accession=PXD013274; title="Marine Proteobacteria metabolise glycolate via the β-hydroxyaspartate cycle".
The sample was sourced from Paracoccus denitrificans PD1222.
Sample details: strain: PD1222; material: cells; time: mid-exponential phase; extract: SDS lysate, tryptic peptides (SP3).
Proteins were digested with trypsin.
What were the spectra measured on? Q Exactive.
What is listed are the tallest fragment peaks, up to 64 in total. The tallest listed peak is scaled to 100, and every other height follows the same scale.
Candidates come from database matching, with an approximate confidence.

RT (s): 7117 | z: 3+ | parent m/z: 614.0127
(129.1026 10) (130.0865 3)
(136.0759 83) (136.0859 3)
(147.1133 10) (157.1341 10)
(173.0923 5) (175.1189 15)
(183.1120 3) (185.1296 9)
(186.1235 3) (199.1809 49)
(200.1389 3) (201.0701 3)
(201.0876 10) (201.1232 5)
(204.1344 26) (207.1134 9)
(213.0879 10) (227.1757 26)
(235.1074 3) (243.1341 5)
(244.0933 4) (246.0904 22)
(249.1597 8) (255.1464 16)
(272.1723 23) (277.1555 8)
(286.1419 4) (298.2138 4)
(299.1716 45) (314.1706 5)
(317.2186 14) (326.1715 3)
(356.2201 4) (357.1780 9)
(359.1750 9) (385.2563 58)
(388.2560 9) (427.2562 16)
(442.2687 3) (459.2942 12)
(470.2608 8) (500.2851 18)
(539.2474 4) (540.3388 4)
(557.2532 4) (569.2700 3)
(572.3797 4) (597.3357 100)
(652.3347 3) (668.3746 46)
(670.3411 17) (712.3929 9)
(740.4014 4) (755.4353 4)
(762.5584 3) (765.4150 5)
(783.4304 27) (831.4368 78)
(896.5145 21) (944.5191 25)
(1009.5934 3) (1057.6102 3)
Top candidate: LIEALGDALLYAPDIPR (99%)
Molecular formula: C85H138N20O25
Theoretical neutral mass: 1839.0142 Da
Precursor mass error: +1.1 ppm
Share of listed intensity explained: 81%
Bonds covered: 14 of 16
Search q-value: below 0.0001
Organism: Paracoccus denitrificans
Order not shown by the fragments: G6-D7
Peak assignments: 136.0759 (immonium Y); 157.1341 (int(AL-CO)); 173.0923 (int(EA-CO)); 175.1189 (y1); 185.1296 (int(AL)); 199.1809 (a2); 201.0876 (int(EA)); 207.1134 (int(YA-CO)); 213.0879 (int(PD)); 227.1757 (b2); 235.1074 (int(YA)); 243.1341 (int(IE)); 244.0933 (int(GDA)); 249.1597 (int(LY-CO)); 255.1464 (y2-NH3); 272.1723 (y2); 277.1555 (int(LY)); 286.1419 (int(LGD)); 298.2138 (int(ALL)); 299.1716 (y5²⁺); 314.1706 (int(IEA)); 326.1715 (int(PDI)); 356.2201 (b3); 357.1780 (int(ALGD)); 385.2563 (y3); 427.2562 (b4); 500.2851 (y4); 540.3388 (b5); 597.3357 (y5); 668.3746 (y6); 712.3929 (b7); 755.4353 (a8); 765.4150 (b8-H2O); 783.4304 (b8); 831.4368 (y7); 896.5145 (b9); 944.5191 (y8); 1009.5934 (b10); 1057.6102 (y9)